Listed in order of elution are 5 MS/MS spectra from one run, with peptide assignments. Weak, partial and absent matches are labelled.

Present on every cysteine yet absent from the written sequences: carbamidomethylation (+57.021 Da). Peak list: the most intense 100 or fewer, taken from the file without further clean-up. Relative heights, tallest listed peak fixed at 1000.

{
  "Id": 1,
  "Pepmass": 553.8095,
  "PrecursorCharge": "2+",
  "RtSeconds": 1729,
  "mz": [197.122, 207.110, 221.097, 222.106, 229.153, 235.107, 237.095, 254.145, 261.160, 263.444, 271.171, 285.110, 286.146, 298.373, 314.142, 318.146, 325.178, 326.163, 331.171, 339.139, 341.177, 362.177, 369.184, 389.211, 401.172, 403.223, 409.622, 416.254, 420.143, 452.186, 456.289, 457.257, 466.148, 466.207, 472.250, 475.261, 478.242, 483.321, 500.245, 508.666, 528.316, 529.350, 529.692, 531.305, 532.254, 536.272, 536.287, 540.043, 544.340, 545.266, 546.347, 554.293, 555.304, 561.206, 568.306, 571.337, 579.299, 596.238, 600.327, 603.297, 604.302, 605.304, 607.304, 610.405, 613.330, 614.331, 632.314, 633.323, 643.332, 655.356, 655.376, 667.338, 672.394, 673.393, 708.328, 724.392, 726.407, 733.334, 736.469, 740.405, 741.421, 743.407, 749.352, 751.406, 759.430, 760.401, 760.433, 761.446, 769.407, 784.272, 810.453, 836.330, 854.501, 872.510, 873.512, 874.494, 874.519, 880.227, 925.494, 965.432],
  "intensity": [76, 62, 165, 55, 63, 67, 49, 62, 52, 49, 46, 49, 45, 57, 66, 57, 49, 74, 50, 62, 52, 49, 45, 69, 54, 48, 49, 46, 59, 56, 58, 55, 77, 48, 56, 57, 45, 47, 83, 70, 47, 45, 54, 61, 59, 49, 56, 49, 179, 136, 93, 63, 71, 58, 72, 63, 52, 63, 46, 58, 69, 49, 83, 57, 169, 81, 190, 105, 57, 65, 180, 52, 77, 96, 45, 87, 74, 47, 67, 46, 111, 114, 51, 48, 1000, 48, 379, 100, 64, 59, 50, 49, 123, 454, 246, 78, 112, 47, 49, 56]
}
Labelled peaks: 544.340 (y5) | 672.394 (y6 +Q) | 759.430 (y7 +S) | 872.510 (y8 +L) | 235.107 (b2 +SF) | 655.376 (y6-NH3) | 741.421 (y7-H2O) | 854.501 (y8-H2O) | 545.266 (b5-H2O) | 207.110 (a2) | 314.142 (int(QGQ)) | 401.172 (int(SQGQ)) | 760.433 (y7 iso1) | 873.512 (y8 iso1) | 874.519 (y8 iso2)
Possible sequences:
1) SFLSQGQVLK | fairly confident
Error: -7.9 ppm | Intensity explained: 37% | Cleavages seen: 4 of 9

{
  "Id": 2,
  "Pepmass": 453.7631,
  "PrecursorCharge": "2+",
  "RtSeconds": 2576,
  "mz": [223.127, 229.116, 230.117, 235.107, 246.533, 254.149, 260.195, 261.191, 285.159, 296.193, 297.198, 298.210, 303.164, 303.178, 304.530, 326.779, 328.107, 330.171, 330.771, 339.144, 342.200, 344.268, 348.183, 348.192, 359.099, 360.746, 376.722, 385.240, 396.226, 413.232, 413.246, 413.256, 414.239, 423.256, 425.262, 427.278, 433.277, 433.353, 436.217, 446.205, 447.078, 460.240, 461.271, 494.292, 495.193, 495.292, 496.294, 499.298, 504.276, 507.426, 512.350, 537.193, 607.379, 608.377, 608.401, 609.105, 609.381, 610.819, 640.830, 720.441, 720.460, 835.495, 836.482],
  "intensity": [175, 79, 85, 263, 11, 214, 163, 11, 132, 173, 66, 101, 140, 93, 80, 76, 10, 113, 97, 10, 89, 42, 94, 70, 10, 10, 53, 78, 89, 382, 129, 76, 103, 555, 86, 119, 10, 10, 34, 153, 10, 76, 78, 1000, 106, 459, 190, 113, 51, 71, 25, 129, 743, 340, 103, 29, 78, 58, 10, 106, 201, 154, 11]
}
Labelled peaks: 260.195 (y2 +LK) | 423.256 (y3 +Y) | 494.292 (y4 +A) | 607.379 (y5 +I) | 720.460 (y6 +L) | 835.495 (y7 +D) | 413.232 (b4) | 385.240 (a4) | 229.116 (int(DL)) | 235.107 (int(AY)) | 298.210 (int(LIA)) | 342.200 (int(DLI)) | 348.192 (int(IAY)) | 461.271 (int(LIAY)) | 414.239 (b4 iso1) | 495.292 (y4 iso1) | 496.294 (y4 iso2) | 608.377 (y5 iso1) | 609.381 (y5 iso2)
Possible sequences:
1) ADLIAYLK | fairly confident
Error: -11.6 ppm | Intensity explained: 61% | Cleavages seen: 6 of 7

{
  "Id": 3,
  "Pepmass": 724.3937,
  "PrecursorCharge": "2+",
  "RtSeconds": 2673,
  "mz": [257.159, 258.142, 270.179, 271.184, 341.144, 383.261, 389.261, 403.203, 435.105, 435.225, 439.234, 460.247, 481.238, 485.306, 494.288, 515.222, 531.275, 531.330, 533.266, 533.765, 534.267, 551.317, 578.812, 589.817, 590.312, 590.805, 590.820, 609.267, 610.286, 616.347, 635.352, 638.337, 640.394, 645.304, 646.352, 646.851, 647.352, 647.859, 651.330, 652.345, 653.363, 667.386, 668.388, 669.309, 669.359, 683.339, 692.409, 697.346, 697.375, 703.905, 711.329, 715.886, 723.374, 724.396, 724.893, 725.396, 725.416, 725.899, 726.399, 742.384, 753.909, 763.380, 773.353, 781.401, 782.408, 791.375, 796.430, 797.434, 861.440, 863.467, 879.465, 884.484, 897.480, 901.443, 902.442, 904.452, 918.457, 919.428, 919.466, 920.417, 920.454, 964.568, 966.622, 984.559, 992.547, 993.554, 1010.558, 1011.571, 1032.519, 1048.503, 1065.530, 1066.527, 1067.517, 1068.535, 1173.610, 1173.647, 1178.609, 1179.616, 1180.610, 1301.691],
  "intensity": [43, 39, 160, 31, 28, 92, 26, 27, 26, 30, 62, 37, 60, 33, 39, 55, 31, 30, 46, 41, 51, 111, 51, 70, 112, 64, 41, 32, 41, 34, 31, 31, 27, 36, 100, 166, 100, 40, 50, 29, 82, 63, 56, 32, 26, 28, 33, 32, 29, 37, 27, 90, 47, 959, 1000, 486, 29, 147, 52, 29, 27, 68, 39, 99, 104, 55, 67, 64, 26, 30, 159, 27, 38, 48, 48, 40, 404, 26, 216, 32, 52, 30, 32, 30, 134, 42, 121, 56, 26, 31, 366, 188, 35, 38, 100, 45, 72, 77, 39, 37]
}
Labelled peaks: 879.465 (y9) | 1065.530 (y10 +W) | 533.266 (y10^2) | 1178.609 (y11 +L) | 589.817 (y11^2) | 270.179 (b2 +[+42.0106]-VK) | 383.261 (b3 +L) | 640.394 (b5 +WA) | 1301.691 (b12) | 791.375 (y8-NH3) | 861.440 (y9-H2O) | 1048.503 (y10-NH3) | 715.886 (p-NH3^2) | 724.396 (p^2) | 271.184 (b2 iso1) | 533.765 (y10^2 iso1) | 534.267 (y10^2 iso2) | 724.893 (p^2 iso1) | 725.396 (p^2 iso2) | 725.899 (p^2 iso3) | 1066.527 (y10 iso1) | 1179.616 (y11 iso1) | 1180.610 (y11 iso2)
Possible sequences:
1) [+42.0106]-VKLWASAFGGEIK | doubtful

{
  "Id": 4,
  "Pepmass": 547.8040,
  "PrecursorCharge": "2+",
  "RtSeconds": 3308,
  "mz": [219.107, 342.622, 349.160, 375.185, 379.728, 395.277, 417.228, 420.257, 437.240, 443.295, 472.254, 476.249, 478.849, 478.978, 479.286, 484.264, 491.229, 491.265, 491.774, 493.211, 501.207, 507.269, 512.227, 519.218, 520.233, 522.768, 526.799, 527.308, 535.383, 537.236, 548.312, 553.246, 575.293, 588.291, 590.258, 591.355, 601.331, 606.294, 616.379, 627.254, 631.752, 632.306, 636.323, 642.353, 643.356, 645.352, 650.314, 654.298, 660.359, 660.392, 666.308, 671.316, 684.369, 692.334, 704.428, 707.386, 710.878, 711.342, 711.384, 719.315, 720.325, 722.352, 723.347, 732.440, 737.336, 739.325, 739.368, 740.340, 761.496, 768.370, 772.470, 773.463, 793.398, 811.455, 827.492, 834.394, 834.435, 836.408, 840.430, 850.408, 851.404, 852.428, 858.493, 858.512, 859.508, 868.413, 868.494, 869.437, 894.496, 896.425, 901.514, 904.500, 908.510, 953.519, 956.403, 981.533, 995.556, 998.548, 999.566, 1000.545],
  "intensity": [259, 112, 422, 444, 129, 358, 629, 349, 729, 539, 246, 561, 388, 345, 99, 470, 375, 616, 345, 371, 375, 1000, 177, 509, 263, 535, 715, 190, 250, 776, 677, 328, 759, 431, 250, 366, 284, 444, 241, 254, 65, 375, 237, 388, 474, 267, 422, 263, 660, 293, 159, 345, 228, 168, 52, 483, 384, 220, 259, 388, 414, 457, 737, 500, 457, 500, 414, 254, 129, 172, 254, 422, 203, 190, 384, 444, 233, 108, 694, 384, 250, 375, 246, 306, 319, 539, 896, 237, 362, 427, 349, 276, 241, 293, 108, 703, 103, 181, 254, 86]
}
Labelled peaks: no assignments
Possible sequences: unidentified

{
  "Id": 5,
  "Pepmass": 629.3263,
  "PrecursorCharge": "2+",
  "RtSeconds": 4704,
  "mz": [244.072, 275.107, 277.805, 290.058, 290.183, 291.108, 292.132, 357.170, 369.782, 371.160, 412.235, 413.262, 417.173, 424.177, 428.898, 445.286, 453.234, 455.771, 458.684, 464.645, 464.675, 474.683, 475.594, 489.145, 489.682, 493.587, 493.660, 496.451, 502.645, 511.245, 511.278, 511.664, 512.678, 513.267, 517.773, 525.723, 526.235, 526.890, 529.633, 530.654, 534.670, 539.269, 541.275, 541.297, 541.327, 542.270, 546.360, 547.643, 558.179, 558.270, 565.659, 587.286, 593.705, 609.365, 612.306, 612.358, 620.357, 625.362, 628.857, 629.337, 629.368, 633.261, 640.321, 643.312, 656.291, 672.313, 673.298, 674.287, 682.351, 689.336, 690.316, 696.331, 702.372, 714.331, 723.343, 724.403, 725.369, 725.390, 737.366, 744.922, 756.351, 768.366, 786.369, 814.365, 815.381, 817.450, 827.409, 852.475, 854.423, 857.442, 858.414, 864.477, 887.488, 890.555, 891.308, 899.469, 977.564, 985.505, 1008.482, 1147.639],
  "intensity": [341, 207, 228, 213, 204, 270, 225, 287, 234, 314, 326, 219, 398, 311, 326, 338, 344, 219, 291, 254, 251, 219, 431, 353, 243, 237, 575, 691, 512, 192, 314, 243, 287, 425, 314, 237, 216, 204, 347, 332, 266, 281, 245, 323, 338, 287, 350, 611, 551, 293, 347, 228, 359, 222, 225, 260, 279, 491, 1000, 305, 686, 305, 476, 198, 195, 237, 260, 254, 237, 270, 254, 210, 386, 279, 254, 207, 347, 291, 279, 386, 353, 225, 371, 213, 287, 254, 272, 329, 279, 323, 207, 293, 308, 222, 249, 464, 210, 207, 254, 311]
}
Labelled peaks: no assignments
Possible sequences: not identified

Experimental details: Protein digestion was performed with trypsin. The experiment used timsTOF Pro as its mass spectrometer.